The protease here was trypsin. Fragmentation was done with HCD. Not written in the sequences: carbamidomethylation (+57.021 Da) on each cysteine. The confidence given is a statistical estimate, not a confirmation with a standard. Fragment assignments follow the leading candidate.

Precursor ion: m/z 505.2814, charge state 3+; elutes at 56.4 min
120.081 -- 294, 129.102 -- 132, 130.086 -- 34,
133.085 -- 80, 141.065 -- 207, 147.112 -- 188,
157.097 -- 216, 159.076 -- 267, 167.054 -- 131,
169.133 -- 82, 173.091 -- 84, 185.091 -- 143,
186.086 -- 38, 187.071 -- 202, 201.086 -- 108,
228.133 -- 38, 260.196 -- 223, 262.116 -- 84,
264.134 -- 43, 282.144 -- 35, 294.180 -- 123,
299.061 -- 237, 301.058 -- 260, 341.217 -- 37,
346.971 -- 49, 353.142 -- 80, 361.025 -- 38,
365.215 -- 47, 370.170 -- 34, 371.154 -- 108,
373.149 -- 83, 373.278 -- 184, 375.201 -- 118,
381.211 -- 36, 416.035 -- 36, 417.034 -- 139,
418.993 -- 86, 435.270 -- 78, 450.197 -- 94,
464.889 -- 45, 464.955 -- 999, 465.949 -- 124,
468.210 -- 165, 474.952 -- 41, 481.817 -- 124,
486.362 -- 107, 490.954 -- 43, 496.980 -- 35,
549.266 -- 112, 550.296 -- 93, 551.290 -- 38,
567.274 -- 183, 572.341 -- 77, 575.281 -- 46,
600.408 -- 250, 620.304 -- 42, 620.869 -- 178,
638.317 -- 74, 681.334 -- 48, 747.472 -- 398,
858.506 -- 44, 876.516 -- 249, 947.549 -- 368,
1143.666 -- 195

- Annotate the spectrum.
  y_1 +K	147.112
y_2 +L	260.196
y_3 +L	373.278
y_4 +L	486.362
y_5 +N	600.408
y_6 +F	747.472
y_7 +E	876.516
y_8 +A	947.549
y_10 +PV	1143.666
y_10^2	572.341
y_11^2 +P	620.869
b_2 +GQ(+0.98)	187.071
b_4 +SP	371.154
b_5 +P	468.210
b_6 +V	567.274
b_7 +A	638.317
y_1-H2O	129.102
y_1-NH3	130.086
y_7-H2O	858.506
b_4-H2O	353.142
b_5-H2O	450.197
b_6-H2O	549.266
b_7-H2O	620.304
a_2	159.076
int SP-CO	157.097
int AE-CO	173.091
int SP	185.091
int AE	201.086
int NL	228.133
int FN	262.116
int SPP-H2O	264.134
int SPP	282.144
int PPV	294.180
int NLL	341.217
int PPVA	365.215
int FNL	375.201
int SPPV	381.211
imm F	120.081

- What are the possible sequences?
  1. GQ(+0.98)SPPVAEFNLLLK [0.99]

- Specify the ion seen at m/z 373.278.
  m/z 373.278 represents y_3, namely the last 3 residues (LLK), charge 1+.

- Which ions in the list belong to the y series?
  y1, y2, y3, y4, y5, y6, y7, y8, y10 and y11.